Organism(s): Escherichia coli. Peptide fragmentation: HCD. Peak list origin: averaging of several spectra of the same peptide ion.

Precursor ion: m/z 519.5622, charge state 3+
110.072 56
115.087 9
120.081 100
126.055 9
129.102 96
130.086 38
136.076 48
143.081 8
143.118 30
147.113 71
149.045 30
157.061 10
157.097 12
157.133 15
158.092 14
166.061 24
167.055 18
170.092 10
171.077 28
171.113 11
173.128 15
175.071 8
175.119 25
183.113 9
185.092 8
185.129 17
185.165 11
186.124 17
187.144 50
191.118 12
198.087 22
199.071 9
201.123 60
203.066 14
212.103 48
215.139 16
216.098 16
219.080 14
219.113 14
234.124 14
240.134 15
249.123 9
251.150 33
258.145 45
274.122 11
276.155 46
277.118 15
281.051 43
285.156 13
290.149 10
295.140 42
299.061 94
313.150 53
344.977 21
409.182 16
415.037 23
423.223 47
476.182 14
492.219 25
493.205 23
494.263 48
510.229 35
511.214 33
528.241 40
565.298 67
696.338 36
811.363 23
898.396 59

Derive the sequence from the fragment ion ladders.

Since the precursor at m/z 519.5622 has charge 3+, its neutral mass is 1555.665 Da.

y series from the C-terminal end, starting value H2O + H+ (19.018):
y1 147.113: +128.095 = K
y2 276.155: +129.042 = E
y3 423.223: +147.068 = F
y4 494.263: +71.040 = A
y5 565.298: +71.035 = A
y6 696.338: +131.040 = M
y7 811.363: +115.025 = D
y8 898.396: +87.033 = S
Spacing between the final y ion and MH+: 658.28 = residues left unassigned

The b series is read from the N-terminus and starts from a proton (1.007):
b2 216.098: +215.091 = a gap that fits N + T, or Q + S (order open)
b3 313.150: +97.052 = P
b5 528.241: +215.091 = a gap that fits N + T, or Q + S (order open)

Between the cleavages of b 528.241 and y 898.396, by the precursor mass: 131.04 = M

These steps get as far as <215.091>P<215.091>MSDMAAFEK, leaving the gaps open.

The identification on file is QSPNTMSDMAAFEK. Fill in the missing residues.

Gap 215.091 -> QS (215.091)
Gap 215.091 -> NT (215.091)
Its calculated mass is 1555.665 Da, and the precursor gives 1555.665.

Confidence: secure, 99%
Matched peaks:
mz,ion
115.087,int AA-CO
120.081,imm F
129.102,y1-H2O
130.086,y1-NH3
143.081,int AA
147.113,y1
157.097,int SP-CO
175.071,int SD-CO
185.092,int SP
191.118,int AF-CO
198.087,b2-H2O
199.071,b2-NH3
203.066,int SD
212.103,int PN
216.098,b2
219.080,int MS
219.113,int AF
249.123,int FE-CO
258.145,y2-H2O
274.122,int MAA
276.155,y2
277.118,int FE
285.156,a3
290.149,int AAF
295.140,b3-H2O
313.150,b3
409.182,b4-H2O
423.223,y3
494.263,y4
510.229,b5-H2O
511.214,b5-NH3
528.241,b5
565.298,y5
696.338,y6
811.363,y7
898.396,y8